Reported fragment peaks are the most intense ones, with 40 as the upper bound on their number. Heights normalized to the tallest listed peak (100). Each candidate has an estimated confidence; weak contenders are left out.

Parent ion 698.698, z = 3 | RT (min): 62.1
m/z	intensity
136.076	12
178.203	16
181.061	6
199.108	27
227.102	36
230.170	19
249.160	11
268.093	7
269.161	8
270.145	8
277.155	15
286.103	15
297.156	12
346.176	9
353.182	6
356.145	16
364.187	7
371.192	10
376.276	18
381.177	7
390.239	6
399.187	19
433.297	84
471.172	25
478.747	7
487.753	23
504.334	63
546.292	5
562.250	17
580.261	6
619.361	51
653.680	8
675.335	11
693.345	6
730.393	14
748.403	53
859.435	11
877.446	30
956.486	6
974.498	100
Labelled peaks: immonium Y at 136.076 | int(PE-CO) at 199.108 | int(PE) at 227.102 | whole tag at 230.170 | int(IY-CO) at 249.160 | int(IY) at 277.155 | b3-H2O at 286.103 | int(SIY-H2O) at 346.176 | int(PEE) at 356.145 | int(SIY) at 364.187 | y1 at 376.276 | int(IYL) at 390.239 | b4-H2O at 399.187 | y2 at 433.297 | int(PEED) at 471.172 | y7-H2O²⁺ at 478.747 | y7²⁺ at 487.753 | y3 at 504.334 | b5-H2O at 562.250 | b5 at 580.261 | y4 at 619.361 | b6-H2O at 675.335 | b6 at 693.345 | y5-H2O at 730.393 | y5 at 748.403 | y6-H2O at 859.435 | y6 at 877.446 | y7-H2O at 956.486 | y7 at 974.498
Assignment: ESSIYLIGGSIPEEDAGK(tmt) 0.99
Modifications: a TMT 6/10/11-plex tag on K18
Elemental formula: C89[13C]4H149N20[15N]O33
Bond coverage: 9 of 17
Protein's organism: Mus musculus
Neutral mass: 2093.072 Da

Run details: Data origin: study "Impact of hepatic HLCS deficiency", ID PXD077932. The material is from Mus musculus. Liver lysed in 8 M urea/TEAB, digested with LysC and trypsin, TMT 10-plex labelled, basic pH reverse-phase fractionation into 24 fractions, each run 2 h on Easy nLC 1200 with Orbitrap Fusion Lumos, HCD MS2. Digestion of the proteins employed trypsin. Acquisition: HCD on Orbitrap Fusion Lumos.